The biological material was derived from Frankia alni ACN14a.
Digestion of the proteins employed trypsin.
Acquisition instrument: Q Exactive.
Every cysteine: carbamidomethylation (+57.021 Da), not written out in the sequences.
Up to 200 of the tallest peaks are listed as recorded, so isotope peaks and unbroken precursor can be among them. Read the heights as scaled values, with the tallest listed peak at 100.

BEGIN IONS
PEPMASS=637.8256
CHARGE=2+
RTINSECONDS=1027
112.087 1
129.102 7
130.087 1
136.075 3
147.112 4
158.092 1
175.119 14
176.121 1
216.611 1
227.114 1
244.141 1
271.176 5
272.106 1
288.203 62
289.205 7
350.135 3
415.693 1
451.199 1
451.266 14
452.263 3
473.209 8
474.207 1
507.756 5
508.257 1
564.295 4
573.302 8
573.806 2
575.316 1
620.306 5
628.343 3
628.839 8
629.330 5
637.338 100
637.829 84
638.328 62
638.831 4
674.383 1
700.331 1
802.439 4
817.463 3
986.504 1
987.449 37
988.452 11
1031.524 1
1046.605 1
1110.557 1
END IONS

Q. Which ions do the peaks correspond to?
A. y1 at 175.12, y2 at 288.20, y5 at 575.32, y6 at 674.38, y7 at 802.44, y9 at 1031.52, b2 at 244.14, b4 at 473.21, b6 at 700.33, b9 at 987.45, y1-NH3 at 158.09, y2-NH3 at 271.18, b2-NH3 at 227.11, p^2+ at 637.83, immonium R-NH3 at 112.09, y1 iso1 at 176.12, y2 iso1 at 289.21, p^2+ iso1 at 638.33, p^2+ iso2 at 638.83, b9 iso1 at 988.45

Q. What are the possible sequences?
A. SRNDQVATDLR [0.99]

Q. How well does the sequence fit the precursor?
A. A theoretical m/z of 637.8260 puts the error at -0.7 ppm.

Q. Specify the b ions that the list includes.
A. b2, b4, b6 and b9.

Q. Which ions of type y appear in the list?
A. y1, y2, y5, y6, y7 and y9.

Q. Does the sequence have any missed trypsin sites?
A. 1 (after R2).